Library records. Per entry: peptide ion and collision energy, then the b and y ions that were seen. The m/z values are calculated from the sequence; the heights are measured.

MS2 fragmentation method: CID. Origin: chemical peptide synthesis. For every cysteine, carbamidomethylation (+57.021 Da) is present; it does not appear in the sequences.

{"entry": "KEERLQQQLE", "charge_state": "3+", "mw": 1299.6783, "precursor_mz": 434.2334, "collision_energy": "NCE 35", "peakList": [[148.0604,100,"y1"],[261.1445,36,"y2"],[392.7192,15,"b6++"],[586.7990,8,"y9++"],[389.2031,5,"y3"],[543.2885,4,"b4"],[517.2617,3,"y4"],[129.5760,2,"b2++"],[328.6899,2,"b5++"],[387.1874,1,"b3"],[656.3726,1,"b5"],[258.1448,1,"b2"],[912.4897,1,"b7"],[784.4312,1,"b6"],[272.1479,1,"b4++"],[645.3203,1,"y5"],[758.4043,1,"y6"],[914.5054,1,"y7"],[194.0974,1,"b3++"],[1040.5483,1,"b8"]]}

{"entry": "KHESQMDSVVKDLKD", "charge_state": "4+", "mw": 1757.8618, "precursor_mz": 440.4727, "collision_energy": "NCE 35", "peakList": [[575.2946,100,"y10++"],[428.6845,80,"b7++"],[462.2224,66,"b12+++"],[542.6154,57,"b14+++"],[618.3457,53,"y5"],[509.7744,38,"y9++"],[375.2238,37,"y3"],[521.7347,29,"b9++"],[490.2508,27,"y4"],[452.2609,23,"y8++"],[472.2005,20,"b8++"],[134.0448,14,"y1"],[610.2944,13,"b5"],[395.2037,13,"b3"],[371.1711,11,"b6++"],[749.3719,11,"b13++"],[408.7449,10,"y7++"],[747.3613,10,"y13++"],[498.5766,10,"y13+++"],[241.6215,10,"b4++"],[309.6765,10,"y5++"],[482.2358,10,"b4"],[455.5624,10,"y12+++"],[717.4141,10,"y6"],[383.8655,9,"y10+++"],[571.2690,8,"b10++"],[499.9171,7,"b13+++"],[639.3239,7,"y11++"],[359.2107,7,"y6++"],[262.1397,6,"y2"],[340.1854,5,"y9+++"],[381.1817,4,"b10+++"],[426.5517,4,"y11+++"],[266.1612,4,"b2"],[315.1361,3,"b8+++"],[301.8430,3,"y8+++"],[305.6508,3,"b5++"],[692.8299,3,"b12++"],[741.3348,3,"b6"],[635.3165,2,"b11++"],[816.4825,2,"y7"],[348.1589,2,"b9+++"],[1042.4623,2,"b9"],[198.1055,2,"b3++"],[682.8400,2,"y12++"],[903.5146,1,"y8"],[245.6290,1,"y4++"],[239.8096,1,"y6+++"],[943.3938,1,"b8"],[132.4061,1,"b3+++"],[856.3618,1,"b7"],[1141.5306,1,"b10"],[206.7868,1,"y5+++"],[1018.5415,1,"y9"],[204.1030,1,"b5+++"],[161.4168,1,"b4+++"],[813.4194,1,"b14++"]]}

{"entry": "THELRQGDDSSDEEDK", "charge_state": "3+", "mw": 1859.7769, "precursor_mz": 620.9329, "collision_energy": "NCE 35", "peakList": [[811.8425,100,"y14++"],[747.3212,31,"y13++"],[239.1139,16,"b2"],[857.8430,16,"b15++"],[800.3295,14,"b14++"],[671.2869,14,"b12++"],[469.2279,9,"b8++"],[526.7414,9,"b9++"],[809.3159,9,"y7"],[735.8082,8,"b13++"],[924.3429,7,"y8"],[520.1885,7,"y9++"],[520.2249,7,"y4"],[368.1565,7,"b3"],[262.1397,4,"y2"],[690.7791,4,"y12++"],[722.2839,3,"y6"],[570.2574,3,"b10++"],[391.1823,2,"y3"],[481.2405,2,"b4"],[319.1745,2,"b5++"],[613.7734,1,"b11++"],[635.2519,1,"y5"],[637.3416,1,"b5"],[411.7145,1,"b7++"],[1052.4756,1,"b9"],[1039.3699,1,"y9"],[405.1616,1,"y7++"],[765.4002,1,"b6"],[937.4486,1,"b8"],[1096.3912,1,"y10"],[880.3719,1,"y15++"],[196.0948,1,"y3++"],[1139.5076,1,"b10"],[241.1239,1,"b4++"],[1224.4498,1,"y11"],[1341.5665,1,"b12"],[318.1296,1,"y5++"]]}

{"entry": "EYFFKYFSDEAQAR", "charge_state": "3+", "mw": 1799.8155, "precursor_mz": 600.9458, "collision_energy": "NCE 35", "peakList": [[445.2518,100,"y4"],[681.3279,89,"y11++"],[754.8621,67,"y12++"],[374.2146,60,"y3"],[776.3533,48,"y7"],[607.7936,45,"y10++"],[574.2944,44,"y5"],[689.3213,38,"y6"],[388.6803,35,"y7++"],[543.7462,22,"y9++"],[246.1561,20,"y2"],[345.1643,15,"y6++"],[462.2145,14,"y8++"],[923.4218,7,"y8"],[293.1132,6,"b2"],[513.2420,5,"b7++"],[714.3113,4,"b11++"],[1086.4851,4,"y9"],[175.1190,4,"y1"],[223.1295,4,"y4++"],[287.6508,3,"y5++"],[587.2500,3,"b4"],[836.3937,3,"y13++"],[614.2715,3,"b9++"],[778.3406,2,"b12++"],[439.7078,2,"b6++"],[440.1816,2,"b3"],[813.8592,2,"b13++"],[1025.4767,2,"b7"],[715.3450,2,"b5"],[878.4083,1,"b6"],[358.1761,1,"b5++"],[1112.5088,1,"b8"],[187.6110,1,"y3++"]]}

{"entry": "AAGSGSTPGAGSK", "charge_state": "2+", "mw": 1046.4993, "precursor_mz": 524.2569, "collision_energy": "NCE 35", "peakList": [[516.2776,100,"y6"],[761.3788,87,"y9"],[453.2198,86,"y11++"],[905.4323,54,"y11"],[617.3253,45,"y7"],[704.3574,41,"y8"],[848.4108,31,"y10"],[488.7383,21,"y12++"],[287.1350,20,"b4"],[424.7090,13,"y10++"],[291.1663,13,"y3"],[344.1565,12,"b5"],[757.3475,8,"b10"],[200.1030,8,"b3"],[532.2361,4,"b7"],[362.2034,3,"y4"],[419.2249,3,"y5"],[901.4010,3,"b12"],[814.3690,2,"b11"],[686.3104,2,"b9"],[234.1448,2,"y2"],[309.1663,2,"y7++"],[381.1931,1,"y9++"],[629.2889,1,"b8"],[976.4694,1,"y12"],[143.0815,1,"b2"]]}

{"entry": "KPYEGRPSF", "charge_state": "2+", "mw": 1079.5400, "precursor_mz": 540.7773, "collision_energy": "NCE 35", "peakList": [[476.7298,100,"y8++"],[952.4523,79,"y8"],[855.3995,53,"y7"],[692.3362,32,"y6"],[563.2936,24,"y5"],[458.2378,14,"b8++"],[226.1550,14,"b2"],[518.2609,6,"b4"],[350.1711,6,"y3"],[731.3835,6,"b6"],[428.2034,5,"y7++"],[389.2183,2,"b3"],[253.1183,1,"y2"],[506.2722,1,"y4"],[366.1954,1,"b6++"],[414.7218,1,"b7++"],[166.0863,1,"y1"],[915.4683,1,"b8"],[828.4363,1,"b7"],[575.2824,1,"b5"],[288.1448,1,"b5++"],[346.6718,1,"y6++"],[282.1505,1,"y5++"]]}

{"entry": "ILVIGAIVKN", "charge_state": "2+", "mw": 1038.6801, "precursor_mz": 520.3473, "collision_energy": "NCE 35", "peakList": [[907.6339,100,"b9"],[813.5193,93,"y8"],[779.5389,91,"b8"],[601.3668,57,"y6"],[454.3206,55,"b9++"],[714.4509,53,"y7"],[227.1754,48,"b2"],[567.3865,47,"b6"],[326.2438,38,"b3"],[261.1557,35,"y2"],[439.3279,31,"b4"],[680.4705,29,"b7"],[463.8053,23,"y9++"],[360.2242,16,"y3"],[473.3082,12,"y4"],[496.3493,12,"b5"],[407.2633,12,"y8++"],[544.3453,8,"y5"],[926.6033,6,"y9"],[301.1870,1,"y6++"]]}

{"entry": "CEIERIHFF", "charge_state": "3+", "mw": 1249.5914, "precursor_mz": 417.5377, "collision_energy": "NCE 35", "peakList": [[469.7293,100,"b7++"],[543.2635,88,"b8++"],[166.0863,88,"y1"],[481.2664,77,"y7++"],[313.1547,32,"y2"],[545.7877,24,"y8++"],[403.1646,22,"b3"],[360.2030,16,"y5++"],[401.1998,14,"b6++"],[424.7243,11,"y6++"],[290.0805,10,"b2"],[344.6578,7,"b5++"],[282.1525,7,"y4++"],[801.3923,7,"b6"],[450.2136,5,"y3"],[688.3083,4,"b5"],[563.2977,3,"y4"],[719.3987,3,"y5"],[938.4512,1,"b7"],[532.2072,1,"b4"]]}

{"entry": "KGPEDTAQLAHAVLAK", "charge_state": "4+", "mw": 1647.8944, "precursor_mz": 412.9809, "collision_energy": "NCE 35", "peakList": [[475.7927,100,"y9++"],[350.1690,43,"b7++"],[341.2100,41,"y10+++"],[355.2214,32,"y7++"],[319.7029,28,"y6++"],[511.3113,27,"y10++"],[501.3395,20,"y5"],[501.6036,20,"b15+++"],[317.5309,18,"y9+++"],[561.8351,15,"y11++"],[314.6505,14,"b6++"],[506.2589,13,"b10++"],[628.2937,13,"b6"],[470.7404,11,"b9++"],[610.3069,11,"b12++"],[527.2460,10,"b5"],[374.8925,9,"y11+++"],[699.3308,7,"b7"],[274.8447,5,"y8+++"],[638.3984,4,"y6"],[619.3486,4,"y12++"],[264.1266,3,"b5++"],[331.2340,3,"y3"],[430.3024,3,"y4"],[507.6071,3,"y15+++"],[477.9245,2,"b14+++"],[147.1128,2,"y1"],[283.1765,2,"b3"],[440.2299,2,"b13+++"],[709.4355,2,"y7"],[206.6132,2,"b4++"],[827.3893,2,"b8"],[488.5999,2,"y14+++"],[383.5280,2,"b11+++"],[407.2070,2,"b12+++"],[186.1237,1,"b2"],[213.4710,1,"y6+++"],[456.2490,1,"y13+++"],[218.1499,1,"y2"],[716.3832,1,"b14++"],[251.1734,1,"y5++"],[237.1500,1,"y7+++"],[412.2191,1,"b4"],[574.7884,1,"b11++"],[166.1206,1,"y3++"],[659.8411,1,"b13++"],[822.5196,1,"y8"],[142.0919,1,"b3++"],[760.9070,1,"y15++"],[732.3963,1,"y14++"],[1021.6153,1,"y10"],[414.1983,1,"b8++"],[940.4734,1,"b9"]]}

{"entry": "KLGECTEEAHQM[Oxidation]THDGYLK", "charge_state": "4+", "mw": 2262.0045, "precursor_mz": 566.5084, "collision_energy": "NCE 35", "peakList": [[712.3105,100,"y18+++"],[674.6158,44,"y17+++"],[668.6122,34,"b17+++"],[706.3069,29,"b18+++"],[723.3275,24,"y12++"],[623.2877,22,"y10++"],[439.5399,22,"y11+++"],[612.5944,19,"y15+++"],[595.2507,17,"b15+++"],[595.3086,17,"y5"],[787.8488,17,"y13++"],[838.3727,16,"y14++"],[918.3880,16,"y15++"],[947.4139,11,"b8"],[658.8062,10,"y11++"],[480.2816,9,"y4"],[415.8609,9,"y10+++"],[1002.4147,9,"b17++"],[556.9083,8,"b14+++"],[715.8056,8,"b12++"],[482.5541,8,"y12+++"],[554.7582,7,"y9++"],[1011.4200,7,"y17++"],[559.2509,6,"y14+++"],[818.3713,6,"b7"],[614.2578,6,"b16+++"],[428.2504,5,"b4"],[689.3287,5,"b6"],[474.2106,4,"b8++"],[578.2586,4,"b10++"],[366.6874,3,"y6++"],[1018.4510,3,"b9"],[655.6086,3,"y16+++"],[588.2810,3,"b5"],[490.7289,3,"y8++"],[982.9093,2,"y16++"],[642.2879,2,"b11++"],[525.5683,2,"y13+++"],[732.3675,2,"y6"],[242.1863,2,"b2"],[766.3294,2,"b13++"],[920.8831,2,"b16++"],[833.4152,2,"y7"],[260.1969,1,"y2"],[1108.5092,1,"y9"],[477.5395,1,"b12+++"],[834.8589,1,"b14++"],[417.2112,1,"y7++"],[980.4506,1,"y8"],[299.2078,1,"b3"],[423.2602,1,"y3"],[345.1680,1,"b6++"],[892.3723,1,"b15++"],[1155.5099,1,"b10"],[294.6441,1,"b5++"],[1316.6052,1,"y11"],[298.1579,1,"y5++"],[244.7940,1,"y6+++"],[327.4884,1,"y8+++"],[370.1746,1,"y9+++"],[212.1337,1,"y3++"],[1283.5685,1,"b11"],[1245.5681,1,"y10"],[1430.6039,1,"b12"],[1445.6478,1,"y12"]]}

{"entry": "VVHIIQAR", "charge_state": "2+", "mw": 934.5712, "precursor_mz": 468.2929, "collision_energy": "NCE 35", "peakList": [[369.2245,100,"y6++"],[487.2987,23,"y4"],[600.3828,22,"y5"],[336.2030,18,"b3"],[737.4417,10,"y6"],[449.2871,10,"b4"],[418.7587,6,"y7++"],[374.2146,5,"y3"],[562.3712,3,"b5"],[199.1441,1,"b2"],[246.1561,1,"y2"],[690.4297,1,"b6"],[761.4669,1,"b7"],[175.1190,1,"y1"],[836.5101,1,"y7"],[300.6950,1,"y5++"],[381.2371,1,"b7++"],[225.1472,1,"b4++"],[244.1530,1,"y4++"]]}

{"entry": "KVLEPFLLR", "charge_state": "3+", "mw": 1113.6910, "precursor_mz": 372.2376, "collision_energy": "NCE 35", "peakList": [[401.2871,100,"y3"],[323.2078,49,"y5++"],[288.2030,41,"y2"],[414.2549,39,"b7++"],[470.2973,31,"b4"],[357.7129,31,"b6++"],[567.3501,31,"b5"],[714.4185,16,"b6"],[201.1472,13,"y3++"],[548.3555,10,"y4"],[645.4083,6,"y5"],[284.1787,5,"b5++"],[341.2547,4,"b3"],[235.6523,3,"b4++"],[175.1190,3,"y1"],[387.7291,2,"y6++"],[493.8053,1,"y8++"],[444.2711,1,"y7++"],[228.1707,1,"b2"],[827.5026,1,"b7"],[144.6051,1,"y2++"],[774.4509,1,"y6"],[274.6814,1,"y4++"],[114.5890,1,"b2++"],[171.1310,1,"b3++"]]}

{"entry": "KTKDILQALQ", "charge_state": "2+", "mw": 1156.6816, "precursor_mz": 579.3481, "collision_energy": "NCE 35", "peakList": [[1011.6197,100,"b9"],[506.3135,52,"b9++"],[827.4985,40,"b7"],[699.4399,33,"b6"],[898.5356,32,"b8"],[260.1605,17,"y2"],[1029.5939,17,"y9"],[459.2562,13,"y4"],[449.7715,11,"b8++"],[586.3559,10,"b5"],[473.2718,9,"b4"],[331.1976,8,"y3"],[572.3402,8,"y5"],[685.4243,7,"y6"],[515.3006,6,"y9++"],[358.2449,5,"b3"],[928.5462,5,"y8"],[230.1499,4,"b2"],[414.2529,3,"b7++"],[800.4512,3,"y7"],[350.2236,2,"b6++"],[293.6816,1,"b5++"]]}

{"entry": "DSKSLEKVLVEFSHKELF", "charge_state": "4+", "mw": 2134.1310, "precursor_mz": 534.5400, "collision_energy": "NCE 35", "peakList": [[624.8348,100,"y10++"],[674.3690,73,"y11++"],[568.2928,56,"y9++"],[619.6633,44,"b16+++"],[454.2372,40,"y7++"],[444.2453,35,"b8++"],[602.3329,30,"y15+++"],[166.0842,27,"b3++"],[166.0863,27,"y1"],[660.3199,25,"b6"],[518.7585,25,"y8++"],[673.3668,24,"y5"],[788.4149,21,"b7"],[492.6134,20,"y12+++"],[449.9151,19,"y11+++"],[614.8428,18,"b11++"],[488.2644,17,"b13+++"],[760.3988,15,"y6"],[500.7873,15,"b9++"],[688.3770,15,"b12++"],[645.0313,14,"y16+++"],[738.4165,11,"y12++"],[459.2538,11,"b12+++"],[279.1703,11,"y2"],[337.1870,10,"y5++"],[380.7030,9,"y6++"],[418.1932,8,"b4"],[550.3215,8,"b10++"],[416.8923,7,"y10+++"],[576.6490,7,"b15+++"],[296.4993,6,"b8+++"],[907.4672,5,"y7"],[203.0663,5,"b2"],[408.2129,5,"y3"],[379.1976,4,"y9+++"],[1036.5098,4,"y8"],[802.9377,4,"y13++"],[334.1940,3,"b9+++"],[410.2310,3,"b11+++"],[303.1606,3,"y7+++"],[573.3223,3,"y14+++"],[928.9913,3,"b16++"],[887.4833,3,"b8"],[225.1271,3,"y5+++"],[367.2168,2,"b10+++"],[859.4798,2,"y14++"],[331.1612,2,"b3"],[254.1378,2,"y6+++"],[346.1748,2,"y8+++"],[800.4225,2,"b14++"],[266.1423,2,"b5++"],[731.8930,1,"b13++"],[1000.5673,1,"b9"],[1135.5782,1,"y9"],[985.5333,1,"b17++"],[1228.6783,1,"b11"],[536.3079,1,"y4"],[1010.5593,1,"y17++"]]}